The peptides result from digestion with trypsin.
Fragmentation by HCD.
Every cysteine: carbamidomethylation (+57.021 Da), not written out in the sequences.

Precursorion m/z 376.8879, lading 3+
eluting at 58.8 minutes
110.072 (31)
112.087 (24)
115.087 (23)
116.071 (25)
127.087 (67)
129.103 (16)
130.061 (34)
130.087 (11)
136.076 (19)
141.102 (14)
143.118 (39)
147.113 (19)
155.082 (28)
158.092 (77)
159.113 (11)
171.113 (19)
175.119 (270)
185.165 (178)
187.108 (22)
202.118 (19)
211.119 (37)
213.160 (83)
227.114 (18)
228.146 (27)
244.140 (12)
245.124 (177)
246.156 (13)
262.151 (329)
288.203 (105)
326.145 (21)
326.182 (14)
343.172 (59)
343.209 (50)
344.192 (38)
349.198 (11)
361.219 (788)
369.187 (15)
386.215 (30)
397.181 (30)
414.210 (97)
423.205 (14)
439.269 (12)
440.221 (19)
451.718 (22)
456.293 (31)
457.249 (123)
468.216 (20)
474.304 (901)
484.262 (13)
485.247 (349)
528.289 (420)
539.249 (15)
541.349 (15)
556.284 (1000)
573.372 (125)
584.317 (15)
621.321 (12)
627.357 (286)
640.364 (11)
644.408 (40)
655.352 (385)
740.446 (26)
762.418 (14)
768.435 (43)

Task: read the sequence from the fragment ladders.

For the precursor at m/z 376.8879 in charge state 3+, the neutral mass is 1127.642 Da.

y ions: C-terminus first, starting mass water plus a proton (19.018):
y1 175.119: +156.101 = R
y2 262.151: +87.032 = S
y3 361.219: +99.068 = V
y4 474.304: +113.085 = L/I
y5 573.372: +99.068 = V
y6 644.408: +71.036 = A
From the final y ion to the whole peptide (MH+): 484.24 = an unassigned stretch

b series | from N-terminus | start H+ (1.007):
b2 228.146: +227.139 = tentatively A + R, or L/I + N, or Q + V, order unknown
b3 343.172: +115.026 = D
b4 414.210: +71.038 = A
b5 485.247: +71.037 = A
b6 556.284: +71.037 = A
b7 655.352: +99.068 = V
b8 768.435: +113.083 = L/I
Gap from the last b ion to MH+ - H2O: 342.20 = an unassigned stretch

Sequence with mass gaps: {227.139}DAAAVLVSR. Leu and Ile weigh the same, so both are written L.

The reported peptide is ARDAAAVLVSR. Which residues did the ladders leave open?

227.139: AR, 227.138 by calculation
Calculated mass 1127.641 Da; observed 1127.642 Da.

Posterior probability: 0.99
Ion assignments: imm. R-NH3 = 112.087, AV-CO internal = 143.118, y1-NH3 = 158.092, VS-CO internal = 159.113, AV internal = 171.113, y1 = 175.119, VL-CO internal = 185.165, VS internal = 187.108, b2-NH3 = 211.119, VL internal = 213.160, b2 = 228.146, y2-H2O = 244.140, y2-NH3 = 245.124, y2 = 262.151, b3-NH3 = 326.145, b3 = 343.172, y3-H2O = 343.209, y3-NH3 = 344.192, y3 = 361.219, a4 = 386.215, b4-NH3 = 397.181, b4 = 414.210, y4-H2O = 456.293, a5 = 457.249, b5-NH3 = 468.216, y4 = 474.304, b5 = 485.247, a6 = 528.289, b6 = 556.284, y5 = 573.372, a7 = 627.357, y6 = 644.408, b7 = 655.352, a8 = 740.446, b8 = 768.435